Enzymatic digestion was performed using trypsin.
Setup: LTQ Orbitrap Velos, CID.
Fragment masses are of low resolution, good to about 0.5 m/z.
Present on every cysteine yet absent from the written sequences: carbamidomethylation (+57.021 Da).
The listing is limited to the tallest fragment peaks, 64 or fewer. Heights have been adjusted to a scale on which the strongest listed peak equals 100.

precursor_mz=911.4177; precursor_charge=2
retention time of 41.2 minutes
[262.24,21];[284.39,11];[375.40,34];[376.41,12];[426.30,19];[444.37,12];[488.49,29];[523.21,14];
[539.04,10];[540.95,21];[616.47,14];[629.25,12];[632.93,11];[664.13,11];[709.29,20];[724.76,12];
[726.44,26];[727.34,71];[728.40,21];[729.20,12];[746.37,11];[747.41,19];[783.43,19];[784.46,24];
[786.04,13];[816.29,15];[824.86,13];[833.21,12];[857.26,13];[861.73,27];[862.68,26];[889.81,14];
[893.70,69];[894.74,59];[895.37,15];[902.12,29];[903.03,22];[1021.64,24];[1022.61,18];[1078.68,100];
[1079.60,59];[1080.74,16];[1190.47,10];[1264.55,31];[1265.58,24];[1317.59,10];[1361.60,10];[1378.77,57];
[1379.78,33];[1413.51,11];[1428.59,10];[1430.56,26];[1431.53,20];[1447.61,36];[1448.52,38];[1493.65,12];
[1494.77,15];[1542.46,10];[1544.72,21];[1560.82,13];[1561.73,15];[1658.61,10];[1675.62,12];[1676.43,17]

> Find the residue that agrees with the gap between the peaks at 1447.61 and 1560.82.
Observed difference: 113.21. Matching residue: leucine or isoleucine (L/I). Residue mass: 113.08.

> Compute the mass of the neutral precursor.
M = (m/z − 1.00728) × 2 = 1820.821 Da.

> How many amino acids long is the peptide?
16 residues long.

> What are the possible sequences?
VGTADNWGCNMQIIDK
ID confidence: very strong

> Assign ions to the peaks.
262.24	y2
375.40	y3
488.49	y4
616.47	y5
861.73	y7
1021.64	y8
1078.68	y9
1264.55	y10
632.93	y10(2+)
1378.77	y11
1493.65	y12
444.37	b5
1447.61	b13
1560.82	b14
426.30	b5-H2O
726.44	b7-H2O
784.46	b8-NH3
1317.59	b12-NH3
747.41	y6 or y12(2+)
376.41	y3 M+1
1022.61	y8 M+1
1079.60	y9 M+1
1265.58	y10 M+1
1379.78	y11 M+1
1448.52	b13 M+1
1561.73	b14 M+1